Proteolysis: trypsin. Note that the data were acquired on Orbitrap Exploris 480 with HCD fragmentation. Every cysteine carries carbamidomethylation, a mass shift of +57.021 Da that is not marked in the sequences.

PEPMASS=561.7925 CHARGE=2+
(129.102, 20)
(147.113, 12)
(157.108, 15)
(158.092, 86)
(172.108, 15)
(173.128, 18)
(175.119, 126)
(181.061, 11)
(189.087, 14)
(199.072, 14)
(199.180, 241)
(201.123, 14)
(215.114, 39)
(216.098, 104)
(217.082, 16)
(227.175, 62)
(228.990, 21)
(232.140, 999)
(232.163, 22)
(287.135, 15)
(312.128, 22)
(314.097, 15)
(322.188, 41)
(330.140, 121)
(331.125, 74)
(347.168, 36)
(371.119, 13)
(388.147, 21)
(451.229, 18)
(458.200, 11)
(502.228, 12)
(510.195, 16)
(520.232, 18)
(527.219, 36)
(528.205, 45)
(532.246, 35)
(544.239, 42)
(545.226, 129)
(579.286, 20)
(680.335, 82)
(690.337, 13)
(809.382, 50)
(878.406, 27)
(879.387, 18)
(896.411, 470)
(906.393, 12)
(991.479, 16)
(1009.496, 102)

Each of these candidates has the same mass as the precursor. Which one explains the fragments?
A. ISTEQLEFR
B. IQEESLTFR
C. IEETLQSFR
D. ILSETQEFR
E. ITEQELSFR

ILSETQEFR, option D.

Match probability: 0.99
Annotated peaks:
| m/z | ion |
|---|---|
| 175.119 | y1 |
| 322.188 | y2 |
| 451.229 | y3 |
| 579.286 | y4 |
| 680.335 | y5 |
| 809.382 | y6 |
| 896.411 | y7 |
| 1009.496 | y8 |
| 227.175 | b2 |
| 157.108 | y1-18 |
| 158.092 | y1-17 |
| 878.406 | y7-18 |
| 879.387 | y7-17 |
| 991.479 | y8-18 |
| 199.180 | a2 |
| 173.128 | int LS-28 |
| 189.087 | int SE-28 |
| 199.072 | int SE-18 |
| 201.123 | int LS |
| 217.082 | int SE |